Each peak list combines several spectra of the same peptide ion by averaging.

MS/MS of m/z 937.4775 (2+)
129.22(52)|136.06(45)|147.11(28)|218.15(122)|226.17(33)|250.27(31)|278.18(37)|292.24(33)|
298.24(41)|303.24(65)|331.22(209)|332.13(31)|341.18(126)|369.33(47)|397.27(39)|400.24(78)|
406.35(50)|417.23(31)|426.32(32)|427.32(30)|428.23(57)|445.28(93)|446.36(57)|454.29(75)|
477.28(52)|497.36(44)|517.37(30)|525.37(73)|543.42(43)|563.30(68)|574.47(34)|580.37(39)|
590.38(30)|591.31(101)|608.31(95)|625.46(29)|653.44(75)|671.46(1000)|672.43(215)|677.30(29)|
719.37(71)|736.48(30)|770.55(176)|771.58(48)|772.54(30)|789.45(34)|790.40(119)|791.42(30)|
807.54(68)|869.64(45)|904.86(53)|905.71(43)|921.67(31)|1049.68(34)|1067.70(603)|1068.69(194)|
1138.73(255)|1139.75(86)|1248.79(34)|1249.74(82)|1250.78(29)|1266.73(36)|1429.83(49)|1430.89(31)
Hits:
* C[Carbamidomethyl]GINYQAPTVVPGADLAK (very high, 99%)
PTMs: carbamidomethylation on C1 | Intensity explained: 79% | Protein's organism: Zea mays
Peak assignments:
  671.46 y(7)
  1067.70 y(11)
  1138.73 y(12)
  672.43 y(7) M+1
  331.22 b(3) or y(3)
  1068.69 y(11) M+1
  770.55 y(8)
  218.15 b(2) or y(2)
  790.40 b(7)-17
  591.31 b(5)-17
  608.31 b(5)
  445.28 b(4)
  1139.75 y(12) M+1
  1249.74 y(13)-17
  653.44 y(7)-18
  719.37 b(6)-17
  807.54 b(7)
  303.24 a(3)
  446.36 y(4)
  428.23 b(4)-17
  129.22 y(1)-18
  1429.83 y(14)
  771.58 y(8) M+1
  869.64 y(9)
  136.06 immonium Y
  580.37 a(5)
  1266.73 y(13)
  1049.68 y(11)-18
  1248.79 y(13)-18
  574.47 y(6)
  789.45 b(7)-18
  417.23 a(4)
  1430.89 y(14) M+1
  736.48 b(6)
  590.38 b(5)-18
  791.42 b(7)-17 M+1
  517.37 y(5)
  1250.78 y(13)-17 M+1
  147.11 y(1)

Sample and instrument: Source species: Zea mays. Fragmentation was carried out by HCD. Fragment masses are of low resolution, good to about 0.5 m/z.